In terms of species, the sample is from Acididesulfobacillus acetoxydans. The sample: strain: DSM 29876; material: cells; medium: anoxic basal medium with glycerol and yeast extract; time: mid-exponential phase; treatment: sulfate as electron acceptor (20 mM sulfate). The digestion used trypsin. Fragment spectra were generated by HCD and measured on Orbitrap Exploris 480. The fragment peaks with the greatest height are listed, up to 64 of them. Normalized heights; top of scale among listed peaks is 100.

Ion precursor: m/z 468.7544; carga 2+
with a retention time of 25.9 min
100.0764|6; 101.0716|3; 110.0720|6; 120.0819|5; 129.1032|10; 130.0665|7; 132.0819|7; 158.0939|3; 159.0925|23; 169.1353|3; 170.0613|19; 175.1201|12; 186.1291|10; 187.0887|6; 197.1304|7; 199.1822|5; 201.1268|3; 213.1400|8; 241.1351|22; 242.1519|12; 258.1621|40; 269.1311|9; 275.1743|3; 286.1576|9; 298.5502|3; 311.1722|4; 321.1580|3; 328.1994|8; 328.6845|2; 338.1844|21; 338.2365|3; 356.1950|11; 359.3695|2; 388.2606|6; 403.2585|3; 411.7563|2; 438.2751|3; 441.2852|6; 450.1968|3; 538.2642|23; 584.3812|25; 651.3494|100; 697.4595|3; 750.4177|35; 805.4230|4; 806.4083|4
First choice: WVLAEYR
How sure: almost certain
Modifications: none
Formula: C45H65N11O11
Error: +8.3 ppm
Bond coverage: 5 of 6
Neutral mass: 935.494 Da
Order not shown by the fragments: A4-E5
Peaks accounted for:
158.0939 → y1-NH3
159.0925 → imm. W
175.1201 → y1
258.1621 → a2
286.1576 → b2
321.1580 → y2-NH3
338.1844 → y2
450.1968 → y3-NH3
538.2642 → y4
651.3494 → y5
750.4177 → y6